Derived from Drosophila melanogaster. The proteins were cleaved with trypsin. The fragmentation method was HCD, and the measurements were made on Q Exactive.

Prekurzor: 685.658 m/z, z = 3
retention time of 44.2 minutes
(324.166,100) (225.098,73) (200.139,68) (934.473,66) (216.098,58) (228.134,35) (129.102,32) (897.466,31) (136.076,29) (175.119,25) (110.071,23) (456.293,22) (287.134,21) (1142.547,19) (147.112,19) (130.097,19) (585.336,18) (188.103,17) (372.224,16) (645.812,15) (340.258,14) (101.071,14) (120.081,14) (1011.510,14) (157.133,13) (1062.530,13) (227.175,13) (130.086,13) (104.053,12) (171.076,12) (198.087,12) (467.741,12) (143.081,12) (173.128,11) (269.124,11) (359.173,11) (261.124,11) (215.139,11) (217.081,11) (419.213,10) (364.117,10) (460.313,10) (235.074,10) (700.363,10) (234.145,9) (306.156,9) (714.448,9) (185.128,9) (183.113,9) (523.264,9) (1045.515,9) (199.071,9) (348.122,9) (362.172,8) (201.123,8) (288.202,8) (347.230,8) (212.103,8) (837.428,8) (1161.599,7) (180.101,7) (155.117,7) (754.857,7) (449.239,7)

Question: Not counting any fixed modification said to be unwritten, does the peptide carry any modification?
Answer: Yes, this peptide carries oxidation on M5.

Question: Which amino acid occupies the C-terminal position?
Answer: R = arginine.

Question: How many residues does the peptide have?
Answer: The peptide has 18 residues.

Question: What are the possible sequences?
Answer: {"NTAIM[Oxidation]SEMVQPHDEPAIR": "95%"}

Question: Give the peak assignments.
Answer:
m/z 101.071: imm. Q
m/z 104.053: imm. M
m/z 110.071: imm. H
m/z 175.119: y(1)
m/z 188.103: a(2)
m/z 198.087: b(2)-H2O
m/z 199.071: b(2)-NH3
m/z 216.098: b(2)
m/z 269.124: b(3)-H2O
m/z 287.134: b(3)
m/z 288.202: y(2)
m/z 348.122: int SEM
m/z 359.173: int MVQ
m/z 364.117: int M[Oxidation]SE
m/z 419.213: y(7)^2
m/z 456.293: y(4)
m/z 467.741: y(8)^2
m/z 585.336: y(5)
m/z 700.363: y(6)
m/z 754.857: y(13)^2
m/z 837.428: y(7)
m/z 934.473: y(8)
m/z 1045.515: y(9)-NH3
m/z 1062.530: y(9)
m/z 1161.599: y(10)